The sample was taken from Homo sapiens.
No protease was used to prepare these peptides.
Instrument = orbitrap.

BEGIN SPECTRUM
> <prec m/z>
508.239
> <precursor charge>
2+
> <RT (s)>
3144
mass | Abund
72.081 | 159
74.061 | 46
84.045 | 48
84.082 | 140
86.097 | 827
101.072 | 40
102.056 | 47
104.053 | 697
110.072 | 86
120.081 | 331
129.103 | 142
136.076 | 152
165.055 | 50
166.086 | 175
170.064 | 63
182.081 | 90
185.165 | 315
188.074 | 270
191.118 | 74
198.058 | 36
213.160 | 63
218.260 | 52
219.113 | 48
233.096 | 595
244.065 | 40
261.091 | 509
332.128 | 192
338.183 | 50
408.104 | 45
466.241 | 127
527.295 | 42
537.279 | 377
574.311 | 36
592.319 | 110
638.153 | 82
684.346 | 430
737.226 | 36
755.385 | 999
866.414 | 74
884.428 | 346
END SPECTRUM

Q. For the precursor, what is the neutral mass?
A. Neutral mass = 2 × (m/z − 1.00728) = 1014.463 Da.

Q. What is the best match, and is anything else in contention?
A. MEAFAQRY [0.99]

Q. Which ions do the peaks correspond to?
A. 84.045: imm(E-H2O), 101.072: imm(Q), 102.056: imm(E), 104.053: imm(M), 120.081: imm(F), 136.076: imm(Y), 182.081: y1, 191.118: int AF-CO, 219.113: int AF, 233.096: a2, 261.091: b2, 332.128: b3, 338.183: y2, 466.241: y3, 537.279: y4, 684.346: y5, 755.385: y6, 866.414: y7-H2O, 884.428: y7